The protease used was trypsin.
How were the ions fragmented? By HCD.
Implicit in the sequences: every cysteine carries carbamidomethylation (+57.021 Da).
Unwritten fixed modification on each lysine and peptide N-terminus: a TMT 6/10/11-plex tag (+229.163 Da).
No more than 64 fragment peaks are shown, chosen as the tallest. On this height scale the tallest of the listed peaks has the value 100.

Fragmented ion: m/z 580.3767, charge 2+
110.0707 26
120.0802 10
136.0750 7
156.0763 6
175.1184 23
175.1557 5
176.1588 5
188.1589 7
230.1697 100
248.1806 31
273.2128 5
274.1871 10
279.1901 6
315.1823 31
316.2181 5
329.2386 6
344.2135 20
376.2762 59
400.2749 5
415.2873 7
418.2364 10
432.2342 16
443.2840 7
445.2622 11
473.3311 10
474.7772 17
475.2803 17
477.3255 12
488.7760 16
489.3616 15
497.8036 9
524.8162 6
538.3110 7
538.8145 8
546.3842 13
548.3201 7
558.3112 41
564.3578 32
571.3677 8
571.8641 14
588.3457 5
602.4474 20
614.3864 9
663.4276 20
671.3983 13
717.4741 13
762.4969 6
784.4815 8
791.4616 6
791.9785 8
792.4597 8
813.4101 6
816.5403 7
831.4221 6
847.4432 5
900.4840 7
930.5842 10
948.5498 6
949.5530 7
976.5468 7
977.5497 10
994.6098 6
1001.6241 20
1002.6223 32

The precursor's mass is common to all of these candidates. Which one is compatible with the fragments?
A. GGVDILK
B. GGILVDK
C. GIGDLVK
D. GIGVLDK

The peptide is GGVDILK (A). How many b and y ions does each candidate match? 10 for A, 4 for B, 3 for C and 3 for D.

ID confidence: 0.98
Annotated peaks:
whole tag	230.1697
a2	316.2181
b2	344.2135
y1	376.2762
a3	415.2873
b3	443.2840
y2	489.3616
b4	558.3112
prec-H2O++	571.3677
prec-NH3++	571.8641
y3	602.4474
b5	671.3983
y4	717.4741
b6	784.4815
y5	816.5403
Further peaks fit a co-eluting peptide: RQDFSLVVSTK, charge 3, m/z 580.01; its peaks: y2 477.3255, y3 564.3578, y4 663.4276, y5 762.4969, b6 976.5468